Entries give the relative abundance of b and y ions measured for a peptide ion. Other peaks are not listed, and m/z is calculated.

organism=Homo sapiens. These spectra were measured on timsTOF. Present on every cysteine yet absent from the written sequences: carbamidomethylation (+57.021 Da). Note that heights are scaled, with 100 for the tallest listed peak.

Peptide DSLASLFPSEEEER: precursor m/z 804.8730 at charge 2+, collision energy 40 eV
316.150 34 b3
387.187 52 b4
474.219 54 b5
587.304 14 b6
691.289 50 y5
734.372 28 b7
875.374 100 y7
918.457 54 b9
1022.443 37 y8
1135.527 38 y9
1222.559 30 y10
1293.596 13 y11

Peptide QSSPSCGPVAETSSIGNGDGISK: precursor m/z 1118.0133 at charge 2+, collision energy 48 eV
404.250 26 y4
647.245 48 b6
900.388 10 b9
971.425 25 b10
1100.468 48 b11
1201.515 100 b12
1488.663 57 b15

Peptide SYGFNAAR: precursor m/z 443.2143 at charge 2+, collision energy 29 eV
308.124 25 b3
317.193 9 y3
431.236 25 y4
578.305 30 y5
635.326 100 y6
798.389 6 y7

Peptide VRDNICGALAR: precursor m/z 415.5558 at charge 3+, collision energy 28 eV
246.156 53 y2
359.240 23 y3
371.204 22 b3
430.277 42 y4
485.247 100 b4
487.299 76 y5
598.331 23 b5
647.329 54 y6
815.383 38 b7

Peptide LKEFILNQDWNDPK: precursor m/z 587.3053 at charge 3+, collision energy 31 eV
244.166 44 y2
371.229 45 b3
473.235 53 y4
508.725 67 y8 2+
518.297 37 b4
631.381 24 b5
659.315 22 y5
744.465 54 b6
774.342 18 y6
858.508 33 b7
902.400 100 y7
1016.443 59 y8

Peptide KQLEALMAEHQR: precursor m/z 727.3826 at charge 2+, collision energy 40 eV
257.161 94 b2
440.236 100 y3
569.279 64 y4
640.316 54 y5
683.409 36 b6
884.441 37 y7
885.486 52 b8
1084.520 47 y9

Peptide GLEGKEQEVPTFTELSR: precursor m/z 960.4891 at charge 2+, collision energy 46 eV
485.272 75 b5
605.325 39 y5
614.314 61 b6
853.441 66 y7
871.416 19 b8
950.494 100 y8
970.484 29 b9
1049.563 40 y9
1067.537 42 b10
1306.664 8 y11
1658.827 35 b15

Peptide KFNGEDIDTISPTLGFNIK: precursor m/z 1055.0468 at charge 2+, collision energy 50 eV
276.171 60 b2
374.240 100 y3
521.308 72 y4
691.414 25 y6
889.514 50 y8
1305.705 37 y12

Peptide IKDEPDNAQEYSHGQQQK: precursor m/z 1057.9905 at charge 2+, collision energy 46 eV
486.256 59 b4
588.310 100 y5
698.336 41 b6
725.369 44 y6
812.378 17 b7
812.401 84 y7
975.464 68 y8
1104.507 57 y9